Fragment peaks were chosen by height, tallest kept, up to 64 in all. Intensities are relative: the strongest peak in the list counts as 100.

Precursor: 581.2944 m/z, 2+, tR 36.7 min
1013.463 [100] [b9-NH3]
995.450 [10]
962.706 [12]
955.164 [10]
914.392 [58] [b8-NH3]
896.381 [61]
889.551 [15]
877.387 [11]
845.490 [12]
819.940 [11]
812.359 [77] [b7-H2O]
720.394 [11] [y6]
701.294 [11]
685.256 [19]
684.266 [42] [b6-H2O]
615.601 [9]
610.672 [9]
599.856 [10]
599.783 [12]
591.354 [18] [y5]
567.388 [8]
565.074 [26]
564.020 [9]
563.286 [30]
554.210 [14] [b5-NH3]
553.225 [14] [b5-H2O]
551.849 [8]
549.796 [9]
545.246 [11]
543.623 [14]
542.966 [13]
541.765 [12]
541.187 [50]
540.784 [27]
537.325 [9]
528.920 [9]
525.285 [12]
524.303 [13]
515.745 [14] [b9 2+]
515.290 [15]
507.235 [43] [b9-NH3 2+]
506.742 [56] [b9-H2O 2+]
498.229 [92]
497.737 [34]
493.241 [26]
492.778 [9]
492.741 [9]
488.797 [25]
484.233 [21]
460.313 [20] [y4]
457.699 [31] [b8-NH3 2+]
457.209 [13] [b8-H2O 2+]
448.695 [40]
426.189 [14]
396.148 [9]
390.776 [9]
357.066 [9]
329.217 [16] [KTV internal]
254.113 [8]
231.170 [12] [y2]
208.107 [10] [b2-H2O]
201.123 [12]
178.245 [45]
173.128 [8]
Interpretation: QPSEEMKTVL
ID confidence: confident, 99%
Formula: C49H84N12O18S; Calculated mass: 1160.5747 Da; Precursor error: -0.4 ppm; Explained intensity: 39%; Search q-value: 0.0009; Organism: Homo sapiens; Observed mass: 1160.574 Da; Order not fixed by the main ion series: Q1-E4, K7-T8

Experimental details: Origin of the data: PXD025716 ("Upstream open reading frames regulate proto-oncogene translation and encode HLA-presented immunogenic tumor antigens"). organism=Homo sapiens. Immunopeptidome study searching for HLA class I ligands derived from upstream open reading frames (uORFs) in malignant and benign tissues to find tumor-associated antigens. This deposit holds only benign CD34-enriched hematopoietic progenitor cells from five donors, each measured in 3 to 5 technical replicate injections. Sample conditions: material: CD34-enriched hematopoietic progenitor cells from mobilized blood; clinical group: benign (no hematological malignancy); extract: HLA class I peptides (W6/32 immunoaffinity); method: nano-LC-MS/MS, Orbitrap Fusion Lumos, CID, positive. Which protease was used? None; the peptides were measured undigested. The peptide ions were fragmented by CID.